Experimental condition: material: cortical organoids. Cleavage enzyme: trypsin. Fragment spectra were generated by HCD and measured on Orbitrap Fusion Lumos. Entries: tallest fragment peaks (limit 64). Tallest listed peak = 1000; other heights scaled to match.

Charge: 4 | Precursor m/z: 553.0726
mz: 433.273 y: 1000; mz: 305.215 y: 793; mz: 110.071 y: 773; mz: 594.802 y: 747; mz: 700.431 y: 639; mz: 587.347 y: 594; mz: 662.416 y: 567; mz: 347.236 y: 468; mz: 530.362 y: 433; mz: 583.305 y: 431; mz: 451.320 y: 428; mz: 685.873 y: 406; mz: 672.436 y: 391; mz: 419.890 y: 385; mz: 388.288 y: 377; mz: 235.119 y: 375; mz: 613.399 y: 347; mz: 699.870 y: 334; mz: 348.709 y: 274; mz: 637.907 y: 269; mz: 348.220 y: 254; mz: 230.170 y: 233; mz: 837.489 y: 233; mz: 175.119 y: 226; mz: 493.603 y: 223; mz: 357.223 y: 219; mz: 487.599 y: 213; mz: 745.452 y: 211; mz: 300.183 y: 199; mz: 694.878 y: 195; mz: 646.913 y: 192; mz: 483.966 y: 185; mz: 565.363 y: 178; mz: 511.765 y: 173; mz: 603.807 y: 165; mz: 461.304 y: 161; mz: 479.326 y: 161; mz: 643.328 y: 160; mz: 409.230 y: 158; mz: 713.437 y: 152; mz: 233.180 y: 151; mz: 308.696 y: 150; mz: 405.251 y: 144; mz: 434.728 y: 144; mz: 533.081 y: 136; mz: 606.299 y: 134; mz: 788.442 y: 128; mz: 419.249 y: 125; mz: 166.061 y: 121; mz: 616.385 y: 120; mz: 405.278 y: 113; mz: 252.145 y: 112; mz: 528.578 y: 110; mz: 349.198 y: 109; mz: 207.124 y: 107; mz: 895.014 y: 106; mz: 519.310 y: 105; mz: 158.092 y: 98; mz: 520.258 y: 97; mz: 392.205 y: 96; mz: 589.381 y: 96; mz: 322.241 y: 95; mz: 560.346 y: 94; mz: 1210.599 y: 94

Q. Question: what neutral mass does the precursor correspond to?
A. 2208.261 Da, which is the difference m/z − 1.00728 multiplied by 4.

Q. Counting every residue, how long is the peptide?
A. It has 11 residues.

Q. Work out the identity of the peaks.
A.
| m/z | ion |
|---|---|
| 110.07 | imm(H) |
| 305.22 | tag ion |
| 405.28 | a1 |
| 419.25 | b5++ |
| 433.27 | b1 |
| 451.32 | y1 |
| 528.58 | precursor-H3PO4++++ |
| 565.36 | y2 |
| 587.35 | b3 |
| 589.38 | y5-H3PO4++ |
| 637.91 | y6-H3PO4++ |
| 662.42 | y3 |
| 672.44 | a4 |
| 700.43 | b4 |
| 745.45 | y4-H3PO4 |
| 837.49 | b5 |

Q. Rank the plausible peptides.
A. [TMTpro]-QPGIHPK[TMTpro]T[Phospho]PNK[TMTpro]
Confidence: very strong, 99%

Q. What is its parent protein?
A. Histone RNA hairpin-binding protein (SLBP, Q14493), residues 164 to 174.

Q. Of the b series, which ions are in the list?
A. b1, b3, b4 and b5.

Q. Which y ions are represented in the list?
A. y1, y2 and y3.